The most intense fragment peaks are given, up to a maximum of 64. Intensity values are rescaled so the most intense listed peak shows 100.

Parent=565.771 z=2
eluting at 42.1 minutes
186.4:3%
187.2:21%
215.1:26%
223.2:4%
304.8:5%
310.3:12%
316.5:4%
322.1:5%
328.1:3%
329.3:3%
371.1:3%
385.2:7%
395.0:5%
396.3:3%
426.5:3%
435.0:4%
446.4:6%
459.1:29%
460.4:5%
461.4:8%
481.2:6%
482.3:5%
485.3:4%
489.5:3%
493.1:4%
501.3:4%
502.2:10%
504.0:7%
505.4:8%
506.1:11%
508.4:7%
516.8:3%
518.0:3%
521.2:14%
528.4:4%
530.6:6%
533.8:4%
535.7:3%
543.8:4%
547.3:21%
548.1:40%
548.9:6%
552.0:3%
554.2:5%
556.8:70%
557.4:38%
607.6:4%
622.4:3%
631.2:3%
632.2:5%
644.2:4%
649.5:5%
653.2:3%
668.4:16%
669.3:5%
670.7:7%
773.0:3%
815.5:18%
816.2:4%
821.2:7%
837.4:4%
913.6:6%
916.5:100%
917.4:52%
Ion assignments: a2 (187.2), b2 (215.1), y2 (310.3), y8++ (459.1), b5-H2O (502.2), precursor-H2O++ (556.8), b6 (649.5), y6 (668.4), y6 M+1 (669.3), y7 (815.5), y8 (916.5), y8 M+1 (917.4)
Leading candidate: TITFGEGDYK - probable, 95%
Calculated mass: 1129.5292 Da
Matched intensity: 52%
Bond coverage: 5 of 9
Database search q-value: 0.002
Organism: Butyrivibrio fibrisolvens
Observed mass: 1129.527 Da

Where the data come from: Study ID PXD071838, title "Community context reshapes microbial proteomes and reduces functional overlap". Digestion: trypsin. Precursor fragmentation: CID. MS2 resolution: low (0.5 m/z tolerance).